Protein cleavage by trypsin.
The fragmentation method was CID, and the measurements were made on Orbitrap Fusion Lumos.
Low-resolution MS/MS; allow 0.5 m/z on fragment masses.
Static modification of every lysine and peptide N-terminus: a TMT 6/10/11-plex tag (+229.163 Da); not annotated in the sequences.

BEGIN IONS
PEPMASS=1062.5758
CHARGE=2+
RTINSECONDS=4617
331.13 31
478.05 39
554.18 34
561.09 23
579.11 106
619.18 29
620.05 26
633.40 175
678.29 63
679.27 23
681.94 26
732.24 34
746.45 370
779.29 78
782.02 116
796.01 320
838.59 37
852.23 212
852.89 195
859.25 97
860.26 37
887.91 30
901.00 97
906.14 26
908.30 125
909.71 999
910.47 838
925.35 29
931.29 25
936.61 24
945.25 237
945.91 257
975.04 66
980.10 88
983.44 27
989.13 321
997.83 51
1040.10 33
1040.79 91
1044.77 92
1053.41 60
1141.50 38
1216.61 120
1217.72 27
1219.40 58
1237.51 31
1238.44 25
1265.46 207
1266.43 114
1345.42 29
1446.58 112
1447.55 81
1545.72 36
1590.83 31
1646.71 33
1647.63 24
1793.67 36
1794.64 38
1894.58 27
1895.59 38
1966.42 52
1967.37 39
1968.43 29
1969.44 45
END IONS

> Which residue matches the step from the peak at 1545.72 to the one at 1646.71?
The gap amounts to 100.99; the matching residue is threonine (T) at residue mass 101.05.

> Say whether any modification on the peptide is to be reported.
The answer is no.

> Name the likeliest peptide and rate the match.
{"TFTVTEKPEVIDASE": "99%"}

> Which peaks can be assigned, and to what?
- b1, 331.13
- b2, 478.05
- b3-18, 561.09
- b3, 579.11
- y6 or b7^2+, 633.40
- b4, 678.29
- b4 M+1, 679.27
- b9^2+, 746.45
- b5, 779.29
- b10^2+, 796.01
- b11^2+, 852.23
- y8, 859.25
- y8 M+1, 860.26
- b12-18^2+, 901.00
- b6, 908.30
- b12^2+, 909.71
- b13^2+, 945.91
- b14-18^2+, 980.10
- b14^2+, 989.13
- prec-18^2+, 1053.41
- y9, 1216.61
- y9 M+1, 1217.72
- b7, 1265.46
- b7 M+1, 1266.43
- y11, 1446.58
- y11 M+1, 1447.55
- y12, 1545.72
- b10, 1590.83
- y13, 1646.71
- y13 M+1, 1647.63
- y14, 1793.67
- y14 M+1, 1794.64

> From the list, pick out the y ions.
y8, y9, y11, y12, y13 and y14.

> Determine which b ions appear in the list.
b1, b2, b3, b4, b5, b6, b7, b9, b10, b11, b12, b13 and b14.